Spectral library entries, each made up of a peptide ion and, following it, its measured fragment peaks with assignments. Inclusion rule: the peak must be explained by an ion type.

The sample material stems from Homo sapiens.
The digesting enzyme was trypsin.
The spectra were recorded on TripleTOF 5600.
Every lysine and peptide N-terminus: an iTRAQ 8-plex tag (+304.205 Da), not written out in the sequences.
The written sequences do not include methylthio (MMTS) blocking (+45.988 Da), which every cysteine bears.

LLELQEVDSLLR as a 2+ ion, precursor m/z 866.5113
* 418.295=895 b1
* 531.377=666 b2
* 603.345=444 y5
* 660.420=555 b3
* 773.495=222 b4
* 959.502=222 y8
* 1072.595=444 y9
* 1201.640=334 y10
* 1314.723=1000 y11
* 1427.778=556 b10-NH3
Estimated confidence: firm

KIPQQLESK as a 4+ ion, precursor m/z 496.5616
* 305.214=338 cleaved tag
* 354.176=347 internal PQQ
* 451.317=841 y1
* 538.349=764 y2
* 567.326=72 y7^2+
* 649.385=182 y3-H2O
* 667.390=363 y3
* 737.509=952 b1
* 780.467=96 y4
* 822.599=319 a2
* 850.597=1000 b2
Estimated confidence: firm

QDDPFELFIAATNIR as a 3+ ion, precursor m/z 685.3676
* 271.179=200 y2-NH3
* 374.170=300 internal PFE
* 433.267=200 b1
* 574.330=453 y5
* 645.365=1000 y6
* 663.334=768 b3
* 758.451=450 y7
* 760.367=150 b4
* 1018.589=113 y9
* 1036.472=515 b6
Estimated confidence: firm

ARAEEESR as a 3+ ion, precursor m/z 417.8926
* 112.087=160 R-NH3 immonium
* 175.119=302 y1
* 262.153=550 y2
* 376.251=132 b1
* 391.197=104 y3
* 431.235=105 b5^2+
* 495.764=77 b6^2+
* 515.320=57 b2-NH3
* 520.236=138 y4
* 586.365=105 b3-NH3
* 632.249=57 y5-NH3
* 649.284=130 y5
* 720.322=127 y6
* 859.393=57 y7-NH3
* 1251.662=1000 precursor
Estimated confidence: firm